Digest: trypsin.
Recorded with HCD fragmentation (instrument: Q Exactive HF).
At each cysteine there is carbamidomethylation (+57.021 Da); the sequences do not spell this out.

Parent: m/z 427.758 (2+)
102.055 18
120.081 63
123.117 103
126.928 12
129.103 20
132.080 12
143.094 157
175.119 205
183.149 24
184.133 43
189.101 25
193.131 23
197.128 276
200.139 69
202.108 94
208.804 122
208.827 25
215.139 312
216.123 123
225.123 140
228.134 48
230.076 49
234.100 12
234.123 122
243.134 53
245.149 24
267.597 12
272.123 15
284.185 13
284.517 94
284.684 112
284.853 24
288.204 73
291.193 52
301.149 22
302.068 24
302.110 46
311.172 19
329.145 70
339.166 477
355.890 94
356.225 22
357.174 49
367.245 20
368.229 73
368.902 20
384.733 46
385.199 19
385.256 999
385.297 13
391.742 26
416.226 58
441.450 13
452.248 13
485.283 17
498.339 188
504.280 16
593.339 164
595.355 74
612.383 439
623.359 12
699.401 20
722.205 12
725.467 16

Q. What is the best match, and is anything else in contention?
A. ELNLPIR
Estimated confidence: confident, 99%

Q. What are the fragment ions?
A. 175.119 y1 | 288.204 y2 | 385.256 y3 | 498.339 y4 | 612.383 y5 | 725.467 y6 | 243.134 b2 | 357.174 b3 | 367.245 y3-H2O | 368.229 y3-NH3 | 595.355 y5-NH3 | 225.123 b2-H2O | 339.166 b3-H2O | 452.248 b4-H2O | 102.055 a1 | 215.139 a2 | 200.139 int. LN-CO | 228.134 int. LN

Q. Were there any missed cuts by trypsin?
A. None were missed.

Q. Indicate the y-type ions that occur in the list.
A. y1, y2, y3, y4, y5 and y6.

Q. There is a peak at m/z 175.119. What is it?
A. m/z 175.119 corresponds to y1, i.e. the last residue (R), charge 1+.